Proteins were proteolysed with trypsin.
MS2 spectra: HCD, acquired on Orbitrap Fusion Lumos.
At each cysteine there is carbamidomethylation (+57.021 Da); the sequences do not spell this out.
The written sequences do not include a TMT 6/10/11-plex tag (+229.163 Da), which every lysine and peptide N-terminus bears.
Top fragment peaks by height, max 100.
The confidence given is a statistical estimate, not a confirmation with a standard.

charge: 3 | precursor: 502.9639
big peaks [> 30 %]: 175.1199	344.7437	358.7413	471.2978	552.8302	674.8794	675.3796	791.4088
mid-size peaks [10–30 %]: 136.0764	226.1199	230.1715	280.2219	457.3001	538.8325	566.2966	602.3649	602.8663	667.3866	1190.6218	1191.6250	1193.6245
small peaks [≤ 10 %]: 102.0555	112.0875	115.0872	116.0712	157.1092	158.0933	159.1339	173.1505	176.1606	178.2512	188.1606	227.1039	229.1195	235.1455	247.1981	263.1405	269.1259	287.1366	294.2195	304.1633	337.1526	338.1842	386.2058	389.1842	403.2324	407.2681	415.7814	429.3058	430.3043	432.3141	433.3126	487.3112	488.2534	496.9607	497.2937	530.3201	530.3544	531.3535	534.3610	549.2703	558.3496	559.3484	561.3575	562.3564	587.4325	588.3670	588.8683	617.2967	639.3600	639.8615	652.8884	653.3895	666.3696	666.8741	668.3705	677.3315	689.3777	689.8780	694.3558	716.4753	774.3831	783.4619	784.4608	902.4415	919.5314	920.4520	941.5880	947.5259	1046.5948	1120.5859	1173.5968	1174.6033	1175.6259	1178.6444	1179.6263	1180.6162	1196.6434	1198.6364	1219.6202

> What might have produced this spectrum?
KEPQYVER (prob. 0.99)

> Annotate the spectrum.
175.1199: y1 +R, 304.1633: y2 +E, 403.2324: y3 +V, 566.2966: y4 +Y, 694.3558: y5 +Q, 791.4088: y6 +P, 920.4520: y7 +E, 587.4325: b1 +K, 294.2195: b1^2+, 716.4753: b2 +E, 358.7413: b2^2+, 407.2681: b3^2+ +P, 941.5880: b4 +Q, 471.2978: b4^2+, 552.8302: b5^2+ +Y, 602.3649: b6^2+ +V, 157.1092: y1-18, 158.0933: y1-17, 287.1366: y2-17, 386.2058: y3-17, 549.2703: y4-17, 677.3315: y5-17, 774.3831: y6-17, 902.4415: y7-18, 496.9607: prec-18^3+, 497.2937: prec-17^3+, 389.1842: internal-PQY, 488.2534: internal-PQYV, 617.2967: internal-PQYVE, 102.0555: immonium E, 112.0875: immonium R-17, 136.0764: immonium Y, 230.1715: cleaved tag, 602.8663: b6^2+ isotope

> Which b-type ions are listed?
b1, b2, b3, b4, b5 and b6.

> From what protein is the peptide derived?
Aconitate hydratase domain protein (Dhaf_1133, B8FZW9), residues 598 to 605.

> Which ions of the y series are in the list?
y1, y2, y3, y4, y5, y6 and y7.

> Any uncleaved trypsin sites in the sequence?
1; cleavage was missed after K1.